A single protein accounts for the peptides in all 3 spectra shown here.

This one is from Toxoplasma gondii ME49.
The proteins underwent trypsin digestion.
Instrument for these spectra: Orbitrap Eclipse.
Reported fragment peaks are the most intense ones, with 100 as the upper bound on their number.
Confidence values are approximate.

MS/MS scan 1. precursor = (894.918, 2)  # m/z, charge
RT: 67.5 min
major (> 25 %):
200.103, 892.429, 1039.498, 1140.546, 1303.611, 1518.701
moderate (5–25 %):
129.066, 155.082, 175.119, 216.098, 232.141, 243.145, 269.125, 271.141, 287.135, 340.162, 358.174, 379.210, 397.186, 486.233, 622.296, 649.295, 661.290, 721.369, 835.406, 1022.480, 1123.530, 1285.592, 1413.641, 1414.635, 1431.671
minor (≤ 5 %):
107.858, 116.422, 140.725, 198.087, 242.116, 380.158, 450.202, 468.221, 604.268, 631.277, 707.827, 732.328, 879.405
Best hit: AGAASQYTFGNVNEFGR
Conf.: very high, 99%
Assigned peaks:
- 129.07: b2
- 175.12: y1
- 198.09: int(SQ-H2O)
- 200.10: b3
- 216.10: int(SQ)
- 232.14: y2
- 243.15: a4
- 269.13: int(ASQ-H2O)
- 271.14: b4
- 287.14: int(ASQ)
- 340.16: b5-H2O
- 358.17: b5
- 379.21: y3
- 450.20: int(ASQY)
- 468.22: b6-H2O
- 486.23: b6
- 622.30: y5
- 649.30: b7
- 707.83: y12-NH3^2
- 721.37: y6
- 732.33: b8-H2O
- 835.41: y7
- 879.41: b9-H2O
- 892.43: y8
- 1022.48: y9-NH3
- 1039.50: y9
- 1123.53: y10-NH3
- 1140.55: y10
- 1285.59: y11-H2O
- 1303.61: y11
- 1414.64: y12-NH3
- 1431.67: y12
- 1518.70: y13

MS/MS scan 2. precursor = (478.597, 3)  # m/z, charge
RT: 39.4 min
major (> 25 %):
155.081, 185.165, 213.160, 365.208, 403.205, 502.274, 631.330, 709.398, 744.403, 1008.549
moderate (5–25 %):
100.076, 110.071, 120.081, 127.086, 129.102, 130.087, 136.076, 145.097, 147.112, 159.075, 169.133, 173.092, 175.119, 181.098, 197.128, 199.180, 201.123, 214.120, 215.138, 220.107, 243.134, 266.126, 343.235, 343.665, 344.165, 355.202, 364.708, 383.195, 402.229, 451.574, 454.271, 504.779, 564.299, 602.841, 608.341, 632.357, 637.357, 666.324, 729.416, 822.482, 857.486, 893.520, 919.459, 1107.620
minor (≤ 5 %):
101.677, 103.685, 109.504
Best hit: ATGPVDALTHQPVK
Conf.: very high, 99%
Assigned peaks:
- 110.07: imm H
- 129.10: y1-H2O
- 130.09: y1-NH3
- 145.10: a2
- 147.11: y1
- 155.08: b2-H2O
- 173.09: b2
- 343.24: y3
- 355.20: y6^2
- 383.20: int(PVDA)
- 402.23: y11^3
- 454.27: y4-NH3
- 504.78: y9^2
- 602.84: y11^2
- 608.34: y5
- 709.40: y6
- 822.48: y7
- 893.52: y8
- 1008.55: y9
- 1107.62: y10
Further peaks fit a co-eluting peptide: VLLEVGGNR (2+, m/z 478.78): y1 175.12, b2 213.16, y4 403.21, y5 502.27, y7 744.40, y8 857.49

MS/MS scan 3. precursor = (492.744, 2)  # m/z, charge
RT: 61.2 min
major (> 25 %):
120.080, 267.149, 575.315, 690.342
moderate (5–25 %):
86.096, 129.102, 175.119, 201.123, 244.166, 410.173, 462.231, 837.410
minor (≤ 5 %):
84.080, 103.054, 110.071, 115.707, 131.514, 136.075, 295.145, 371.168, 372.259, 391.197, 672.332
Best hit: FFDLATDR
Conf.: very high, 99%
Assigned peaks:
- 86.10: imm L/I
- 120.08: imm F
- 175.12: y1
- 267.15: a2
- 295.15: b2
- 391.20: y3
- 410.17: b3
- 462.23: y4
- 575.32: y5
- 672.33: y6-H2O
- 690.34: y6
- 837.41: y7

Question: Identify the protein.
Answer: DNA-directed RNA polymerase subunit beta (POLR1B, S8F8D7).

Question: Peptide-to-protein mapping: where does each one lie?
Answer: FFDLATDR (478-485), AGAASQYTFGNVNEFGR (962-978), ATGPVDALTHQPVK (1242-1255).

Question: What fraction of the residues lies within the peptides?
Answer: Coverage 3% (39/1388 residues).